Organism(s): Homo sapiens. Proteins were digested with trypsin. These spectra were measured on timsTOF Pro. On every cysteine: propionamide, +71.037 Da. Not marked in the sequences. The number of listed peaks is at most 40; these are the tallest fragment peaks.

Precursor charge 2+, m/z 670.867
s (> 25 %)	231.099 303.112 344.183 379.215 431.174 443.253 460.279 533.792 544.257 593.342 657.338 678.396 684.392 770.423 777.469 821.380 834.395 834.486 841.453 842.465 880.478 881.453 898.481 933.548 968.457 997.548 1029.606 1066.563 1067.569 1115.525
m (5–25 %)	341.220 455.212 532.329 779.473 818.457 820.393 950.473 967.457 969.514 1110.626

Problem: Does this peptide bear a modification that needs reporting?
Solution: Yes. What should be reported: oxidation on M11.

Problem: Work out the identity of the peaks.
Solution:
  657.338 y5
  997.548 y8
  544.257 y4
  898.481 y7
  770.423 y6
  881.453 y7-NH3
  344.183 b3
  684.392 b6
  443.253 b4
  231.099 b2
  933.548 y8-CH4SO
  303.112 y2
  431.174 y3
  834.486 y7-CH4SO
  593.342 y5-CH4SO
  779.473 b7-H2O
  341.220 int. IVQ
  1110.626 y9

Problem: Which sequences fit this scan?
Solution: TEIVQLLLQHM[+15.9949]
Estimated confidence: very high, 98%

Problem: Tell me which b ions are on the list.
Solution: b2, b3, b4 and b6.

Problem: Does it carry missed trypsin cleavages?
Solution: None were missed.

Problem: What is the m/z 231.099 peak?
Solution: mz=231.099; ion=b2; description=the first 2 residues (TE), charge 1+

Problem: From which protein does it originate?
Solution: Ankyrin-2 (ANK2, Q01484), residues 510 to 520.